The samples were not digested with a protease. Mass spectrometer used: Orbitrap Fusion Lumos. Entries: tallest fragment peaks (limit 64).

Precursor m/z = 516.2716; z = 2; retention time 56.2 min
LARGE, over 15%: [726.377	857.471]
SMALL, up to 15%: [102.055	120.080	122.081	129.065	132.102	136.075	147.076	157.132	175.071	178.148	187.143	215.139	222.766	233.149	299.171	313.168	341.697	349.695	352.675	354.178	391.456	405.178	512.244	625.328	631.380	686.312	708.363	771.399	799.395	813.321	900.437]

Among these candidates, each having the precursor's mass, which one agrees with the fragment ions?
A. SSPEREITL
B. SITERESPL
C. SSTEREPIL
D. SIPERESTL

Best fit: A
b and y ions matched to peaks: 8 for A, 2 for B, 4 for C and 4 for D.

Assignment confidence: confident, 99%
Peak identities: Imm-E at 102.055 | y1 at 132.102 | a2 at 147.076 | b2 at 175.071 | y2-H2O at 215.139 | y2 at 233.149 | int PERE at 512.244 | int PEREI at 625.328 | y5 at 631.380 | b6 at 686.312 | int PEREIT at 726.377 | a7 at 771.399 | b7 at 799.395 | y7 at 857.471 | b8 at 900.437